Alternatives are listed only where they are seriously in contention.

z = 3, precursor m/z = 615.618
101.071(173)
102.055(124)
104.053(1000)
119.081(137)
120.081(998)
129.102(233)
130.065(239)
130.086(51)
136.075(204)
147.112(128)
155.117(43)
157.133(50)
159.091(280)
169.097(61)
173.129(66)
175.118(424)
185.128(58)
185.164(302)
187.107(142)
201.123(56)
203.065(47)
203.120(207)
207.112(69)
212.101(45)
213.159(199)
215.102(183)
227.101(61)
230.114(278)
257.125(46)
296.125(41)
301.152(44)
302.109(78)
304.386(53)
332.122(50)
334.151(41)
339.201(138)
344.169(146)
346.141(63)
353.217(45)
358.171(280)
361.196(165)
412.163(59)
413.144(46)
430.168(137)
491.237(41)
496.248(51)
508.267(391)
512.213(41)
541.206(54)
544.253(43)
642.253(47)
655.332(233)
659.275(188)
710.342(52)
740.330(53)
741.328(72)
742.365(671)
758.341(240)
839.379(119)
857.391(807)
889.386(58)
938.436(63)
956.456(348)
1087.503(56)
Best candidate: TQQWDVMVDSFFWR, secure
Modifications: none | Elemental formula: C86H117N21O23S | Calculated mass: 1843.8352 Da | Bonds covered: 12 of 13 | Precursor neutral mass: 1843.832 Da
What each peak is:
immonium Q	101.071
immonium M	104.053
immonium F	120.081
immonium W	159.091
y1	175.118
int(DV-28)	187.107
int(DS)	203.065
b2-18	212.101
int(DV)	215.102
b2	230.114
int(QQ)	257.125
int(FW)	334.151
y2-17	344.169
int(DVM)	346.141
b3	358.171
y2	361.196
int(QWD)	430.168
y3-17	491.237
y3	508.267
b4	544.253
b5-17	642.253
y4	655.332
b5	659.275
b6-18	740.330
b6-17	741.328
y5	742.365
b6	758.341
y6-18	839.379
y6	857.391
b7	889.386
y7-18	938.436
y7	956.456
y8	1087.503

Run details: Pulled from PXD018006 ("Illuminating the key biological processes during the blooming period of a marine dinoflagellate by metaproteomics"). Sample origin: Prorocentrum donghaiense. Trypsin digestion, Strata-X C18 desalting, high-pH reversed-phase fractionation into 10 fractions, each analysed twice by nano-LC-MS/MS on a Q Exactive HF, data-dependent top-30 acquisition, label-free. Sample details: material: cells (field phytoplankton); setting: coastal sea, dinoflagellate bloom area; extract: tryptic peptides, high-pH reversed-phase fraction. The peptides come from proteins digested with trypsin. Data were collected with HCD fragmentation on Q Exactive HF.